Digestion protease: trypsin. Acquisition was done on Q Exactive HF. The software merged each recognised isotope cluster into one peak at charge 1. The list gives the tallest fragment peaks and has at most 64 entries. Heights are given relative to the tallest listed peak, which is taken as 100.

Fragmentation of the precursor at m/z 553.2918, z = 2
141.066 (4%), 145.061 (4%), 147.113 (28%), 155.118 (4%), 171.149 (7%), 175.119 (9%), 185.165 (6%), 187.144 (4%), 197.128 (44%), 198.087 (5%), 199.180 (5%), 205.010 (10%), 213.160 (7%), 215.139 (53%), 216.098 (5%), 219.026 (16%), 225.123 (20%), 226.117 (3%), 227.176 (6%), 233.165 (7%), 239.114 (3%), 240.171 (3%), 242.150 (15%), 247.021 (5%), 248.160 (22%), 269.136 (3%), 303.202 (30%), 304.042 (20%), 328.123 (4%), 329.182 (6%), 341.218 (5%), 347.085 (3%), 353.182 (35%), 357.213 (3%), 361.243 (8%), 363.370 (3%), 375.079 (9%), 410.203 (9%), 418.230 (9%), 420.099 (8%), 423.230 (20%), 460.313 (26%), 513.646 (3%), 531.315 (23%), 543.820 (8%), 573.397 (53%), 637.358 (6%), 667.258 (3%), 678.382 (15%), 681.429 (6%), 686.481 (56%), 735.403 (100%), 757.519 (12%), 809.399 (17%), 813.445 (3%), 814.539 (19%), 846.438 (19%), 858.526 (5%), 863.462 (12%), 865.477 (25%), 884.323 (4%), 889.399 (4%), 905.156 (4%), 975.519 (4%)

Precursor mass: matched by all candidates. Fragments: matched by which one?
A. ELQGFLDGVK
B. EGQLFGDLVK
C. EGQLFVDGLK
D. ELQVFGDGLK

It is A, ELQGFLDGVK. Match counts for b and y ions: 7 for A, 3 for B, 3 for C and 3 for D.

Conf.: 90%
What each peak is:
147.113 → y1
303.202 → y3
418.230 → y4
531.315 → y5
678.382 → y6
735.403 → y7
863.462 → y8
846.438 → y8-NH3
423.230 → y8-H2O²⁺
225.123 → b2-H2O
353.182 → b3-H2O
410.203 → b4-H2O
215.139 → a2
242.150 → int LQ